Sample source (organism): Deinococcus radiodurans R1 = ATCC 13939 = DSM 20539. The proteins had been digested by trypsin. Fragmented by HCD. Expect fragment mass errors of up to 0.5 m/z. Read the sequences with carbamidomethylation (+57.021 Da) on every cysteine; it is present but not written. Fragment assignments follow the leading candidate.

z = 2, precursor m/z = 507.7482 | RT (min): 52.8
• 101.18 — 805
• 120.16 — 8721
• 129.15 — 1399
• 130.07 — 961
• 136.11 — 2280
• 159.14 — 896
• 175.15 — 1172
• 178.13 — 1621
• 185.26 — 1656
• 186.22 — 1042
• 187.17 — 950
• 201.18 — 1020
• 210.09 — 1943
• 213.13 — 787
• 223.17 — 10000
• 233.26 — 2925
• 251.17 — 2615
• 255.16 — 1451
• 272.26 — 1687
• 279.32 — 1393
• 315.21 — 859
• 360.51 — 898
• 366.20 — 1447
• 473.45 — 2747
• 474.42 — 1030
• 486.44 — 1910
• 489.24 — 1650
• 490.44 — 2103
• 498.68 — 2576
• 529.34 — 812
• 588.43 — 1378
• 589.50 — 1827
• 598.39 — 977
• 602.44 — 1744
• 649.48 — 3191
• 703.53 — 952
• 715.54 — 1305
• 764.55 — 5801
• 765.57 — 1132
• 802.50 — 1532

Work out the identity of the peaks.
175.15 = y1, 272.26 = y2, 486.44 = y4, 649.48 = y5, 764.55 = y6, 251.17 = b2, 366.20 = b3, 529.34 = b4, 233.26 = b2-18, 223.17 = a2, 498.68 = p-18(2+), 136.11 = immonium Y, 765.57 = y6 M+1

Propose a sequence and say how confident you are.
SYDYTLPR 99%